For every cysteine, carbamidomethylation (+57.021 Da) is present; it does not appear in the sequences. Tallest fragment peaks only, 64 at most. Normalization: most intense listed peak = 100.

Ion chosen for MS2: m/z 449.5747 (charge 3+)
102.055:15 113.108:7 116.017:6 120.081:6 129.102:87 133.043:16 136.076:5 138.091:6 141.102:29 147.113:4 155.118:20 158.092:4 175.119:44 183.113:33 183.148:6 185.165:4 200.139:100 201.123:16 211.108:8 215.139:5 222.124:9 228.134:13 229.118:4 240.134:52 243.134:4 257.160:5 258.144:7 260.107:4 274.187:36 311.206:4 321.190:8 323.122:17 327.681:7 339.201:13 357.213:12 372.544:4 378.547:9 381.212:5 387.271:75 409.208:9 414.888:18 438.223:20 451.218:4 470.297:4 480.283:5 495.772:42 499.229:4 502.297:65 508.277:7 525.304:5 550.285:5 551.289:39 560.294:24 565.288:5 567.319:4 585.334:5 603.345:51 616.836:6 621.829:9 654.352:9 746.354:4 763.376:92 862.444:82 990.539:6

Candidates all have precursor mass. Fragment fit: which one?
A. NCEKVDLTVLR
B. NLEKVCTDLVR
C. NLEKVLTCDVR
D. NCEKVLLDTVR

Answer: B
Compare the matched b and y ions: 3 for A, 12 for B, 10 for C and 4 for D.

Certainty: confident
Explained peaks:
175.119: y1
274.187: y2
387.271: y3
502.297: y4
603.345: y5
763.376: y6
862.444: y7
990.539: y8
495.772: y8²⁺
560.294: y9²⁺
616.836: y10²⁺
228.134: b2
158.092: y1-NH3
257.160: y2-NH3
585.334: y5-H2O
746.354: y6-NH3
551.289: y9-H2O²⁺
211.108: b2-NH3
200.139: a2
201.123: internal DL-CO
215.139: internal LE-CO
229.118: internal DL
240.134: internal EK-H2O
243.134: internal LE
258.144: internal EK
260.107: internal VC
339.201: internal EKV-H2O
357.213: internal EKV
470.297: internal LEKV
102.055: Imm-E
133.043: Imm-C(cam)